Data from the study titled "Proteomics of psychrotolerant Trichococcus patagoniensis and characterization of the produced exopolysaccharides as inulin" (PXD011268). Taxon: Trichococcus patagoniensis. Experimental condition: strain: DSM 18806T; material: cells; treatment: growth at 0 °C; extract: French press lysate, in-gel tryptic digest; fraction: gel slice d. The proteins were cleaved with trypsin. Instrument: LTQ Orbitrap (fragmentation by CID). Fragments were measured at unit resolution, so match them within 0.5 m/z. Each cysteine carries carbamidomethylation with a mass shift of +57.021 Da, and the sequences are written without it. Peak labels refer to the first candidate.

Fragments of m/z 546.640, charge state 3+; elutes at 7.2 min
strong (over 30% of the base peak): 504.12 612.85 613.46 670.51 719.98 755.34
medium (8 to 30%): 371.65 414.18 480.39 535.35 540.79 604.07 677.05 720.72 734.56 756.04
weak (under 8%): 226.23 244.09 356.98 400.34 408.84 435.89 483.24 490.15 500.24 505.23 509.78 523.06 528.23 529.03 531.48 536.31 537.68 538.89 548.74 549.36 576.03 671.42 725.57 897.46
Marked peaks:
y11²⁺: 612.85
y14³⁺: 504.12
y14²⁺: 755.34
y13²⁺: 719.98
y12²⁺: 670.51
b4: 414.18
precursor-H2O³⁺: 540.79
y6²⁺: 371.65
y13³⁺: 480.39
y11-H2O²⁺: 604.07
y10²⁺: 548.74
y9²⁺: 500.24
y3: 400.34
Peptide call: KAVDKPAGEVSRPQR
Match probability: 0.99
Calculated mass: 1636.9009 Da; Bond coverage: 8 of 14; Organism: Trichococcus patagoniensis; Precursor neutral mass: 1636.898 Da; Order not shown by the fragments: A7-E9, V10-R12, P13-R15